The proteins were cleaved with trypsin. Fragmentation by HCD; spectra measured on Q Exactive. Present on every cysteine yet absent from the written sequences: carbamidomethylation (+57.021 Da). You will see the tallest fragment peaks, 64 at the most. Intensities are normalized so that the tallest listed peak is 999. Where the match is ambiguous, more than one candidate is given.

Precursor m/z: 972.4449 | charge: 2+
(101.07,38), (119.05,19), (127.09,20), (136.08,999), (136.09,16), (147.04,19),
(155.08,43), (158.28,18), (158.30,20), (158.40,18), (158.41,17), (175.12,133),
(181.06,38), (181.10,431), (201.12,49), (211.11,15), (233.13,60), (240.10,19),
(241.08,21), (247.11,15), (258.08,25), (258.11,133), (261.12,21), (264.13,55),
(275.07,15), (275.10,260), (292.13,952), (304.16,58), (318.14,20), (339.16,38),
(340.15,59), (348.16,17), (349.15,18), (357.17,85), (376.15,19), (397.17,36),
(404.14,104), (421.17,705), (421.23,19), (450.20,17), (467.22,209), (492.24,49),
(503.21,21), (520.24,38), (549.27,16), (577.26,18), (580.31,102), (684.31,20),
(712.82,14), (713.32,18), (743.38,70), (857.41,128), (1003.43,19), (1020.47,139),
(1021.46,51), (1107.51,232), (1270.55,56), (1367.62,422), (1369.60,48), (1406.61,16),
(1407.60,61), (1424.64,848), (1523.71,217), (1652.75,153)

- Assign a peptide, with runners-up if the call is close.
  1. YQEVGPYSYNYIYER | 0.99

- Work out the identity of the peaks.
  101.07 imm. Q | 127.09 int. GP-CO | 136.08 imm. Y | 155.08 int. GP | 175.12 y1 | 233.13 int. PY-CO | 240.10 int. QE-H2O | 258.11 int. QE | 261.12 int. PY | 264.13 a2 | 275.10 b2-NH3 | 292.13 b2 | 304.16 y2 | 318.14 int. GPY | 339.16 int. QEV-H2O | 348.16 int. PYS | 357.17 int. QEV | 404.14 b3-NH3 | 421.17 b3 | 450.20 y3-NH3 | 467.22 y3 | 492.24 a4 | 503.21 b4-NH3 | 520.24 b4 | 549.27 a5 | 577.26 b5 | 580.31 y4 | 684.31 y10²⁺ | 712.82 y11²⁺ | 713.32 y11²⁺ M+1 | 857.41 y6 | 1020.47 y7 | 1107.51 y8 | 1367.62 y10 | 1407.60 y11-NH3 | 1424.64 y11 | 1523.71 y12 | 1652.75 y13

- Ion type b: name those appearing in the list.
  b2, b3, b4 and b5.

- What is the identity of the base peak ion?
  m/z 136.08: imm. Y, the immonium ion of tyrosine.

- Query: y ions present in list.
  y1, y2, y3, y4, y6, y7, y8, y10, y11, y12 and y13.

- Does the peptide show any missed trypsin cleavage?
  Zero missed sites.